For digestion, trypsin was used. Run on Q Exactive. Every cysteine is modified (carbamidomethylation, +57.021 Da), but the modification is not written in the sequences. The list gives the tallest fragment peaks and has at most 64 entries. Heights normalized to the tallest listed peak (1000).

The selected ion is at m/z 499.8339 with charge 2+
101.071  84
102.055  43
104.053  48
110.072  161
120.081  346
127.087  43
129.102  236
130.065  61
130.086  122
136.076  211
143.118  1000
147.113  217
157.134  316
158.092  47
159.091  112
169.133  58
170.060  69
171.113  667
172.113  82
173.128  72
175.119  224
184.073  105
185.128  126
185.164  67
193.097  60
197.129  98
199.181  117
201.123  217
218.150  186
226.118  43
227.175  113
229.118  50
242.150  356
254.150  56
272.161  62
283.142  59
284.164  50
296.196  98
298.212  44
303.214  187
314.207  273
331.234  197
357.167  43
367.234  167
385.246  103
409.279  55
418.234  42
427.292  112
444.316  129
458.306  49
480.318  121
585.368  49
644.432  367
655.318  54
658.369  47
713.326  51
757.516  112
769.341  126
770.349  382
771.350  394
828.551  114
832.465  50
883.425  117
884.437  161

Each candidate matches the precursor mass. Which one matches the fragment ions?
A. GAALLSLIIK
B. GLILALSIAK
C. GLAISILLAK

Answer: C
The counts of b and y ions that match are 1 for A, 5 for B and 9 for C.

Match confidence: almost certain
Annotated peaks: 143.118 a2+, 171.113 b2+, 644.432 y6+, 242.150 b3+, 157.134 int LA-CO, 314.207 y3-NH3+, 129.102 y1-H2O+, 147.113 y1+, 201.123 y2-NH3+, 331.234 y3+, 218.150 y2+, 444.316 y4+, 185.128 int LA, 130.086 y1-NH3+, 199.181 int IL-CO, 828.551 y8+, 227.175 int IL, 427.292 y4-NH3+, 757.516 y7+, 385.246 int LAIS, 272.161 int AIS, 254.150 int AIS-H2O, 298.212 int LAI